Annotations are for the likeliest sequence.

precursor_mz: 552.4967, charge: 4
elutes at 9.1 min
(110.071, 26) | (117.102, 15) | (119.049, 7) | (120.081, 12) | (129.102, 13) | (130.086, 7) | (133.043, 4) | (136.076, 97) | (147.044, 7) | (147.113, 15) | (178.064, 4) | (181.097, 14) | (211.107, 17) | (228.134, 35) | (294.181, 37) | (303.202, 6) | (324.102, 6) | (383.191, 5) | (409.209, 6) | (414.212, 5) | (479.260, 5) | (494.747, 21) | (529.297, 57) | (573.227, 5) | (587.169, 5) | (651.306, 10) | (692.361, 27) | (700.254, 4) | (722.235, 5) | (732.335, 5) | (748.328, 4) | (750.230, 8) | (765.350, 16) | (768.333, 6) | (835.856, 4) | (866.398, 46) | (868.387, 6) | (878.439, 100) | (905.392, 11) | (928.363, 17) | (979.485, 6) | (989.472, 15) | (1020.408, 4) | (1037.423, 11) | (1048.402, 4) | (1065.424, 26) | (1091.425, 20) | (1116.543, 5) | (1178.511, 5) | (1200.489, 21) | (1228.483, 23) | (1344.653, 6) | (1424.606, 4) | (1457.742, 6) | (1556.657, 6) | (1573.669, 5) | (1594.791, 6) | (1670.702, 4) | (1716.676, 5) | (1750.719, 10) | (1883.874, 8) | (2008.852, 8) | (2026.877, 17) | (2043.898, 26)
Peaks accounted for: 147.11 is y1 | 294.18 is y2 | 409.21 is y3 | 651.31 is y5 | 765.35 is y6 | 866.40 is y7 | 979.49 is y8 | 1116.54 is y9 | 1344.65 is y11 | 1457.74 is y12 | 1594.79 is y13 | 1883.87 is y15 | 2043.90 is y16 | 324.10 is b2 | 750.23 is b5 | 1091.43 is b8 | 1228.48 is b9 | 1556.66 is b12 | 1670.70 is b13 | 835.86 is b13(2+) | 129.10 is y1-H2O | 130.09 is y1-NH3 | 748.33 is y6-NH3 | 2026.88 is y16-NH3 | 1424.61 is b11-H2O | 722.24 is a5 | 1200.49 is a9 | 479.26 is int. HLLD | 587.17 is int. C[Carbamidomethyl]C[Carbamidomethyl]EH | 110.07 is Imm-H | 120.08 is Imm-F | 133.04 is Imm-C(cam) | 136.08 is Imm-Y
Best candidate: YC[Carbamidomethyl]C[Carbamidomethyl]EHLLDHITNNQDFK
Match probability: 99%
Mods: carbamidomethylation on C2 and carbamidomethylation on C3; Formula: C94H139N27O31S2; Calculated mass: 2205.9572 Da; Matched intensity: 51%; Bonds covered: 14 of 16; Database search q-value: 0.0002; Measured neutral mass: 2205.958 Da; Stretches of unproven order: C3-E4, L7-D8
Looks chimeric with: VQWYPEGVK, 2+, precursor 553.29. Ions: 228.13 is b2 | 303.20 is y3 | 414.21 is b3 | 529.30 is y5 | 692.36 is y6 | 878.44 is y7

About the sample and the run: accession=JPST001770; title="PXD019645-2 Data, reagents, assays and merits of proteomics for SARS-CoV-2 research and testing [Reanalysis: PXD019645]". Proteolysis was carried out with trypsin. Mass spectrometer used: Orbitrap Fusion Lumos.